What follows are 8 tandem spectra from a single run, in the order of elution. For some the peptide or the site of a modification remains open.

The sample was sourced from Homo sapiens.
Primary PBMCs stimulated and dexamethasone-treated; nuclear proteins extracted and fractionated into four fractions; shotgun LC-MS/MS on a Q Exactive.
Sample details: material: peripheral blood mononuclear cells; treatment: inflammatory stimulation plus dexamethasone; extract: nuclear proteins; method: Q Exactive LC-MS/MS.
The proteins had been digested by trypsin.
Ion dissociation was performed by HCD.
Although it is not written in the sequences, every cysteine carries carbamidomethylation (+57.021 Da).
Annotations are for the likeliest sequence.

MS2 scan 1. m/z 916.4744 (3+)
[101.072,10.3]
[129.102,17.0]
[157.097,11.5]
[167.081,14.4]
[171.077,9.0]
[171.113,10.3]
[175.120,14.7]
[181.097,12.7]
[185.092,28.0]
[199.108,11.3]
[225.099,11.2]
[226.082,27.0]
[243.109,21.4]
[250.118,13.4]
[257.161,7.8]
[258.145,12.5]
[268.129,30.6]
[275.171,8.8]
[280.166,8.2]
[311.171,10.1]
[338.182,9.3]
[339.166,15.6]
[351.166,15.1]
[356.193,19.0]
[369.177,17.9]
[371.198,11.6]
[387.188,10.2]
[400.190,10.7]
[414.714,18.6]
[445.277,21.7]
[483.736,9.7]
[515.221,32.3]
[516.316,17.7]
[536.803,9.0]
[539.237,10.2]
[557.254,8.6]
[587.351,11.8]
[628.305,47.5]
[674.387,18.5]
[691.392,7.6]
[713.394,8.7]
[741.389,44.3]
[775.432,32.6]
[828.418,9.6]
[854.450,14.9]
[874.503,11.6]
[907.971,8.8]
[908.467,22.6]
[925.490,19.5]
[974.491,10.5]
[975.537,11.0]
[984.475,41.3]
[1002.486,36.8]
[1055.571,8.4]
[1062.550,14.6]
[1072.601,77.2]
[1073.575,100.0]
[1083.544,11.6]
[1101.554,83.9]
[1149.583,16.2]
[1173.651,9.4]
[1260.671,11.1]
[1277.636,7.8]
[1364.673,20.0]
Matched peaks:
* 275.17 = y2 +QK
* 445.28 = y4 +GL
* 516.32 = y5 +A
* 587.35 = y6 +A
* 674.39 = y7 +S
* 775.43 = y8 +T
* 874.50 = y9 +V
* 1072.60 = y11 +PT
* 536.80 = y11(2+)
* 1173.65 = y12 +T
* 1260.67 = y13 +S
* 400.19 = b3 +RQD
* 515.22 = b4 +D
* 628.31 = b5 +L
* 741.39 = b6 +I
* 371.20 = b6(2+)
* 828.42 = b7 +S
* 414.71 = b7(2+)
* 1002.49 = b9 +SS
* 1101.55 = b10 +V
* 129.10 = y1-18
* 257.16 = y2-18
* 258.15 = y2-17
* 1055.57 = y11-17
* 907.97 = y19-18(2+)
* 908.47 = y19-17(2+)
* 984.48 = b9-18
* 1083.54 = b10-18
* 713.39 = a6
* 974.49 = a9
* 157.10 = internal PS-28
* 167.08 = internal PS-18
* 171.11 = internal GL
* 181.10 = internal TP-18
* 185.09 = internal PS
* 199.11 = internal TP
* 387.19 = internal PSTT
* 101.07 = Imm-Q
Proposed sequence: RQDDLISSSVPSTTSTPTVTSAAGLQK
Certainty: firm, 99%
Molecular formula: C114H195N33O45 | Cleavages seen: 17 of 26 | Organism: Homo sapiens | Residues the ladder does not order: R1-D3, P11-T14, P17-T18, G24-L25, Q26-K27

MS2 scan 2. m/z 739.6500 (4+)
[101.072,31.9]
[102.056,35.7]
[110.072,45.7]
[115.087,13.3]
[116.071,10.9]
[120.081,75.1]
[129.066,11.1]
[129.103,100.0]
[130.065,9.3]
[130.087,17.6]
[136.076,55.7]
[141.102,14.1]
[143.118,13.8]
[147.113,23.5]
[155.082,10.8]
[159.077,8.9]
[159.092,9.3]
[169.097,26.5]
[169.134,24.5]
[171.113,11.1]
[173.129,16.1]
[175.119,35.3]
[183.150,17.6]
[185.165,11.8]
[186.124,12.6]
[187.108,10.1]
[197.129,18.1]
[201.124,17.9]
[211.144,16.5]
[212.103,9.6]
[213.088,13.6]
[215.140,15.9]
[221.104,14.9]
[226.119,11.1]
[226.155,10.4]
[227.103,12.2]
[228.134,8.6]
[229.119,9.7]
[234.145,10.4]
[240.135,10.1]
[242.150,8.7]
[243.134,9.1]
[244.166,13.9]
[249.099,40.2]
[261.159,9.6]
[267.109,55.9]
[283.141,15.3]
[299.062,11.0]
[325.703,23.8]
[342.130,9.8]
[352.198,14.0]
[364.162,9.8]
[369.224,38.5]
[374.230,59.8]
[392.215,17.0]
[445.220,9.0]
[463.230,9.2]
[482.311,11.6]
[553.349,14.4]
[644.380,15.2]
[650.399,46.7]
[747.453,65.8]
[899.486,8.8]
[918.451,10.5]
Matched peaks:
* 175.12 = y1 +R
* 369.22 = y3 +PP
* 482.31 = y4 +L
* 553.35 = y5 +A
* 650.40 = y6 +P
* 325.70 = y6(2+)
* 747.45 = y7 +P
* 374.23 = y7(2+)
* 267.11 = b2 +EH
* 364.16 = b3 +P
* 463.23 = b4 +V
* 352.20 = y3-17
* 249.10 = b2-18
* 445.22 = b4-18
* 102.06 = a1
* 342.13 = internal PED
* 101.07 = Imm-Q
* 110.07 = Imm-H
Proposed sequence: EHPVPLLPIRQTLPEDNEEPPALPPR at M+1
Certainty: good, 90%
Molecular formula: C133H212N36O40 | Cleavages seen: 9 of 25 | Organism: Homo sapiens | Residues the ladder does not order: E1-H2, P5-E19

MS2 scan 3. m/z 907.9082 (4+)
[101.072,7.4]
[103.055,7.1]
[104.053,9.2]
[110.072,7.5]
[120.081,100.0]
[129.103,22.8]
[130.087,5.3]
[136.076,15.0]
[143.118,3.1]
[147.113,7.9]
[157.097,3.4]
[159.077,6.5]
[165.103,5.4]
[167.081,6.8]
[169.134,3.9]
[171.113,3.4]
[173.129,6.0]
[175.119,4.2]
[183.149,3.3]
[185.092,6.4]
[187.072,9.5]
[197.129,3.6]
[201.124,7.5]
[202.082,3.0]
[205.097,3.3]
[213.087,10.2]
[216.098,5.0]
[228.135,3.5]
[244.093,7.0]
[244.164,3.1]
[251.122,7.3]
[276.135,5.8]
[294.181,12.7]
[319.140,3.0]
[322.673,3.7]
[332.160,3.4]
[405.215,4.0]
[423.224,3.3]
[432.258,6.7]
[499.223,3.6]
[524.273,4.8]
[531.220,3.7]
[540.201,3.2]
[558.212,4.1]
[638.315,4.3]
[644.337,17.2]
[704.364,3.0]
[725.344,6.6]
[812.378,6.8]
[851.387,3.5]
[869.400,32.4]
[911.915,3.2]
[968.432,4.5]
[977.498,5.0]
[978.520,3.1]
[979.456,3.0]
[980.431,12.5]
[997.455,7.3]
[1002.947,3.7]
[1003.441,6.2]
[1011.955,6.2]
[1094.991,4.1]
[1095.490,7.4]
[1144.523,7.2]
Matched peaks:
* 147.11 = y1 +K
* 294.18 = y2 +F
* 423.22 = y3 +E
* 524.27 = y4 +T
* 638.32 = y5 +N
* 725.34 = y6 +S
* 812.38 = y7 +S
* 869.40 = y8 +G
* 997.46 = y9 +Q
* 1144.52 = y10 +F
* 205.10 = b2 +FG
* 319.14 = b3 +N
* 968.43 = b17(2+)
* 1011.96 = b18(2+) +S
* 129.10 = y1-18
* 130.09 = y1-17
* 405.22 = y3-18
* 851.39 = y8-18
* 979.46 = y9-18
* 980.43 = y9-17
* 531.22 = b5-18
* 1002.95 = b18-18(2+)
* 1003.44 = b18-17(2+)
* 1094.99 = b20-18(2+)
* 1095.49 = b20-17(2+)
* 157.10 = internal SP-28
* 167.08 = internal SP-18
* 185.09 = internal SP
* 202.08 = internal NS
* 216.10 = internal NT
* 244.09 = internal DQ
* 276.14 = internal FQ
* 332.16 = internal PSF
* 101.07 = Imm-Q
* 104.05 = Imm-M
* 110.07 = Imm-H
* 120.08 = Imm-F
Proposed sequence: FGNTEQGFKFGHVDQENSPSFMFQGSSNTEFK
Certainty: good, 90%
Molecular formula: C161H226N42O53S | Cleavages seen: 14 of 31 | Organism: Homo sapiens | Residues the ladder does not order: F1-G2, T4-N17, P19-M22

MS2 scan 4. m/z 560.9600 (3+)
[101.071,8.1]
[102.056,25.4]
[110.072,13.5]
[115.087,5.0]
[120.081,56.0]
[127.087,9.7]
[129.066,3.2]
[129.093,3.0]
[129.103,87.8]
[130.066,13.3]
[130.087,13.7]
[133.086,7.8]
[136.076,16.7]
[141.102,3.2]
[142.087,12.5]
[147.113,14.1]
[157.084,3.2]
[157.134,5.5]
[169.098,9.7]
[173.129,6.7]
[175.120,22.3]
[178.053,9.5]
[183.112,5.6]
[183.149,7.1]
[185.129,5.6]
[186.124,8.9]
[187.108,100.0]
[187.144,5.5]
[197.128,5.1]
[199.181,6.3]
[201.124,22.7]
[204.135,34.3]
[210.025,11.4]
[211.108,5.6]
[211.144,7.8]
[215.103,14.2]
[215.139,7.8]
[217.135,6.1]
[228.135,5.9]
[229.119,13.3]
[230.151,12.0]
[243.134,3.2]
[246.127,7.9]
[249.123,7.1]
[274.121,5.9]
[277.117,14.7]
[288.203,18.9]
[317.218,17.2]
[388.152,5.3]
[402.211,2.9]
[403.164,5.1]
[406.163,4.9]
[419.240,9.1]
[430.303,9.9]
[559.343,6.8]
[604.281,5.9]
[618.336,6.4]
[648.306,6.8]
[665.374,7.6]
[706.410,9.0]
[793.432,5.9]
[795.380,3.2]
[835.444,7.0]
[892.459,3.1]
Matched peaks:
* 147.11 = y1 +K
* 204.14 = y2 +G
* 317.22 = y3 +L
* 430.30 = y4 +L
* 559.34 = y5 +E
* 706.41 = y6 +F
* 215.10 = b2 +DV
* 604.28 = b5 +TKC
* 129.10 = y1-18
* 130.09 = y1-17
* 186.12 = y2-18
* 187.11 = a2
* 388.15 = internal EEF-18
* 403.16 = internal CLE
* 406.16 = internal EEF
* 102.06 = Imm-E
* 120.08 = Imm-F
Proposed sequence: DVTKCLEEFELLGK
Certainty: good, 90%
Molecular formula: C74H121N17O25S | Cleavages seen: 8 of 13 | Residues the ladder does not order: D1-V2, T3-C5, L6-E8

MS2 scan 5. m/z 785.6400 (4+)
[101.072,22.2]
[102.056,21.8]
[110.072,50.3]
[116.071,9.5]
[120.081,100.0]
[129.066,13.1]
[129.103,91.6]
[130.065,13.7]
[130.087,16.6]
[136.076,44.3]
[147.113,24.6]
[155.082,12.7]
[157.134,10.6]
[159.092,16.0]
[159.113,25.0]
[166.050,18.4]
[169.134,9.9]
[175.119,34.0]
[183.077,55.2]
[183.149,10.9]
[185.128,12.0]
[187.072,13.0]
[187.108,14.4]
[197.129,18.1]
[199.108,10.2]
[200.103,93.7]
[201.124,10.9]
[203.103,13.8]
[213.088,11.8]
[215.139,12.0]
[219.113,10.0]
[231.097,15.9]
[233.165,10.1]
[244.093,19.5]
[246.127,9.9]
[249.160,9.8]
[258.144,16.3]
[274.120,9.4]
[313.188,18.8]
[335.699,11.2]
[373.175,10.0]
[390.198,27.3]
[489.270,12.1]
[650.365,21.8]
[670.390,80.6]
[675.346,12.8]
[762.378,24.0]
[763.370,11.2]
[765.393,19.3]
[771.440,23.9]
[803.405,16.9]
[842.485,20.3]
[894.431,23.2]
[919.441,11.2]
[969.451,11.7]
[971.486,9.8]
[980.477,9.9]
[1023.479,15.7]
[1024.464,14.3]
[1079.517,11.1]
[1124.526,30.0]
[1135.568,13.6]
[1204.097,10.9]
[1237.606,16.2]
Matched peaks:
* 147.11 = y1 +K
* 390.20 = y3 +NE
* 489.27 = y4 +V
* 675.35 = y5 +W
* 762.38 = y6 +S
* 803.41 = y13(2+)
* 980.48 = y24(3+)
* 200.10 = b2 +AQ
* 313.19 = b3 +L
* 129.10 = y1-18
* 130.09 = y1-17
* 258.14 = y2-18
* 373.18 = y3-17
* 183.08 = b2-17
* 894.43 = b15-17(2+)
* 101.07 = Imm-Q
* 102.06 = Imm-E
* 110.07 = Imm-H
* 120.08 = Imm-F
* 159.09 = Imm-W
Proposed sequence: AQLADSFHLQQFFRDSDELKSWVNEK at M+1
Certainty: good, 85%
Molecular formula: C141H208N38O44 | Cleavages seen: 8 of 25 | Organism: Homo sapiens | Residues the ladder does not order: A1-Q2, A4-F13, R14-K20, N24-E25

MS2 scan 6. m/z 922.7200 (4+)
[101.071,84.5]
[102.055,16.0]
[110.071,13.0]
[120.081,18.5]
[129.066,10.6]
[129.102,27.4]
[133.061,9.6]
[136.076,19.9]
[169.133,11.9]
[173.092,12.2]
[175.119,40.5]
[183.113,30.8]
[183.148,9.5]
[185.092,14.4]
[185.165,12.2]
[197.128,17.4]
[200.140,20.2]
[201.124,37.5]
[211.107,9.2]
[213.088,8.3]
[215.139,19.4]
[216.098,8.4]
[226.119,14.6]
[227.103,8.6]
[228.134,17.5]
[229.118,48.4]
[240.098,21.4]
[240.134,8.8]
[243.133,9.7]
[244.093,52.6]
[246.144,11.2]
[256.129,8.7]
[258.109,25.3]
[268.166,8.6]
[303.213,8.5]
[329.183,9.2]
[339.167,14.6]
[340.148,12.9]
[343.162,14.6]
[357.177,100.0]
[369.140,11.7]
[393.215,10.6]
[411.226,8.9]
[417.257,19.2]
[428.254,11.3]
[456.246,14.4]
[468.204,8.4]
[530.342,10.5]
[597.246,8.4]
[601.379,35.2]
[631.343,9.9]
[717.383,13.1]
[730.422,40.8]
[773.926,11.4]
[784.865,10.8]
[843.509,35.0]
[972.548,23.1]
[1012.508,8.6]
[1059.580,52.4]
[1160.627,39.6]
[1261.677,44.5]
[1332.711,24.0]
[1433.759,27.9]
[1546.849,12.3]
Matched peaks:
* 175.12 = y1 +R
* 303.21 = y2 +K
* 417.26 = y3 +N
* 530.34 = y4 +I
* 601.38 = y5 +A
* 730.42 = y6 +E
* 843.51 = y7 +L
* 972.55 = y8 +E
* 1059.58 = y9 +S
* 1160.63 = y10 +T
* 1261.68 = y11 +T
* 631.34 = y11(2+)
* 1332.71 = y12 +A
* 1433.76 = y13 +T
* 717.38 = y13(2+)
* 1546.85 = y14 +L
* 773.93 = y14(2+)
* 229.12 = b2 +LD
* 357.18 = b3 +Q
* 456.25 = b4 +V
* 211.11 = b2-18
* 339.17 = b3-18
* 340.15 = b3-17
* 201.12 = a2
* 329.18 = a3
* 428.25 = a4
* 173.09 = internal TA
* 197.13 = internal LT-18
* 200.14 = internal QV-28
* 215.14 = internal LT
* 216.10 = internal GGT
* 228.13 = internal QV
* 240.10 = internal EQ-18
* 243.13 = internal EL
* 244.09 = internal DQ
* 258.11 = internal EQ
* 343.16 = internal DQV
* 101.07 = Imm-Q
* 102.06 = Imm-E
Proposed sequence: LDQVEQELN(deam)ELRETEGGTVLTATTSELEAINKR
Certainty: tentative, 55%
Alternatives: LDQVEQ(deam)ELNELRETEGGTVLTATTSELEAINKR [speculative, 35%]; LDQVEQELNELRETEGGTVLTATTSELEAINKR at M+1 [speculative, 10%]
Organism: Homo sapiens

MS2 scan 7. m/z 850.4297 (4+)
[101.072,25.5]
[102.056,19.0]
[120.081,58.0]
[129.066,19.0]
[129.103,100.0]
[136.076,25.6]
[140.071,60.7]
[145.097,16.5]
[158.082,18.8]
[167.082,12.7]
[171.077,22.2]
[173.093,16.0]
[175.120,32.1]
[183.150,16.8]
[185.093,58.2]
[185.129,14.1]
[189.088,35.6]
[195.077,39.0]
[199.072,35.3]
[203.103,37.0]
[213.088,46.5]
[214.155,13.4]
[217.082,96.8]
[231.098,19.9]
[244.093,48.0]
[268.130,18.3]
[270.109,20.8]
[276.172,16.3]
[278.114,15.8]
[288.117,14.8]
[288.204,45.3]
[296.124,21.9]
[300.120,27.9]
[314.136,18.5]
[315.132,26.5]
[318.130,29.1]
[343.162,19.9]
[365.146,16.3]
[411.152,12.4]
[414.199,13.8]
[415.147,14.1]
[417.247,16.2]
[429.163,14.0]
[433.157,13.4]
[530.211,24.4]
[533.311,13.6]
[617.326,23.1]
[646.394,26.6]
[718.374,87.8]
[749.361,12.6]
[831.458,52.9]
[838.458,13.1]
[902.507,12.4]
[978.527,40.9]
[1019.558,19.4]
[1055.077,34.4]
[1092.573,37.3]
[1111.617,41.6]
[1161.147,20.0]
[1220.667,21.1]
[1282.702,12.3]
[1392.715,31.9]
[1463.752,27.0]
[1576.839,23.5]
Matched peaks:
* 175.12 = y1 +R
* 288.20 = y2 +L
* 417.25 = y3 +E
* 617.33 = y5 +AE
* 718.37 = y6 +T
* 831.46 = y7 +I
* 978.53 = y8 +F
* 1092.57 = y9 +N
* 1220.67 = y10 +K
* 1392.72 = y12 +GD
* 1463.75 = y13 +A
* 1576.84 = y14 +L
* 838.46 = y15(2+) +V
* 902.51 = y16(2+) +K
* 1019.56 = y18(2+) +SF
* 1055.08 = y19(2+) +A
* 1111.62 = y20(2+) +I
* 1161.15 = y21(2+) +V
* 1282.70 = y23(2+) +DQ
* 231.10 = b2 +ET
* 213.09 = b2-18
* 314.14 = b3-18
* 429.16 = b4-18
* 530.21 = b5-18
* 102.06 = a1
* 203.10 = a2
* 129.07 = internal AG
* 145.10 = internal TA-28
* 173.09 = internal TA
* 185.13 = internal IA
* 189.09 = internal TD-28
* 199.07 = internal TD-18
* 217.08 = internal TD
* 244.09 = internal DQ
* 270.11 = internal DTA-18
* 276.17 = internal FK
* 288.12 = internal DTA
* 300.12 = internal TTD-18
* 315.13 = internal ADQ
* 318.13 = internal TTD
* 343.16 = internal DQV
* 414.20 = internal ADQV
* 433.16 = internal TDTD
* 101.07 = Imm-Q
* 120.08 = Imm-F
Proposed sequence: ETTDTDTADQVIASFKVLAGDKNFITAEELR
Certainty: firm, 99%
Molecular formula: C147H236N38O54 | Cleavages seen: 20 of 30 | Organism: Homo sapiens | Residues the ladder does not order: E1-T2, T3-A8, D9-Q10, S14-F15, G20-D21, A27-E28

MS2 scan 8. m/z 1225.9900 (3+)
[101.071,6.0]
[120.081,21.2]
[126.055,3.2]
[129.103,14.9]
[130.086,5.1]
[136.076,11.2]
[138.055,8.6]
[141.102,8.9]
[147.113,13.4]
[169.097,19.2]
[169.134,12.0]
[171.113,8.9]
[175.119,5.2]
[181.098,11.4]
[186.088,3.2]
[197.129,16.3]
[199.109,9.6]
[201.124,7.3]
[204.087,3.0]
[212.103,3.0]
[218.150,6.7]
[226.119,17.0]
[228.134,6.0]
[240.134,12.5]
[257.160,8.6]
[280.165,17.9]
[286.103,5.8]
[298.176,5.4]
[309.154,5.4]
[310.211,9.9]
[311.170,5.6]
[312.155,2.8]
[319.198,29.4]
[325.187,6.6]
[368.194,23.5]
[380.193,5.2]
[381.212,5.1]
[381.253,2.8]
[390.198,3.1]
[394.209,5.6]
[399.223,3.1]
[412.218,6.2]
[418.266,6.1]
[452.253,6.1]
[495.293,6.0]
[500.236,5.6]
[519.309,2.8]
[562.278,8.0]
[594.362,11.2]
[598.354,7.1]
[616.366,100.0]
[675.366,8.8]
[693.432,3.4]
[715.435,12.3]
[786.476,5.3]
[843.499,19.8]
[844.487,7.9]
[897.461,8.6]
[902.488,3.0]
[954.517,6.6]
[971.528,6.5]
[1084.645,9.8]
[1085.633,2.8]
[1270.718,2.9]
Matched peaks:
* 147.11 = y1 +K
* 218.15 = y2 +A
* 319.20 = y3 +T
* 418.27 = y4 +V
* 519.31 = y5 +T
* 616.37 = y6 +P
* 715.44 = y7 +V
* 786.48 = y8 +A
* 843.50 = y9 +G
* 1084.65 = y11 +LQ
* 1270.72 = y13 +SV
* 500.24 = b5
* 897.46 = b9
* 129.10 = y1-18
* 130.09 = y1-17
* 201.12 = y2-17
* 598.35 = y6-18
* 954.52 = y10-17
* 286.10 = b3-18
* 228.13 = internal GAV
* 240.13 = internal APA
* 280.17 = internal TPV-18
* 298.18 = internal TPV
* 310.21 = internal PVI
* 311.17 = internal APAA
* 325.19 = internal GAVP
* 368.19 = internal PAAQ
* 381.25 = internal PVIA
* 399.22 = internal PTVT
* 412.22 = internal PTVN
* 495.29 = internal PVIAN
* 594.36 = internal PVIANV
* 101.07 = Imm-Q
Proposed sequence: DSTPVIANVVSLASAPAAQPTVNSNSVLQGAVPTVTAK at M+1
Certainty: speculative, 35%
Alternatives: DSTPVIANVVSLASAPAAQPTVN(deam)SNSVLQGAVPTVTAK [speculative, 20%]; DSTPVIANVVSLASAPAAQPTVNSN(deam)SVLQGAVPTVTAK [speculative, 20%]; DSTPVIANVVSLASAPAAQ(deam)PTVNSNSVLQGAVPTVTAK [speculative, 10%]
Organism: Homo sapiens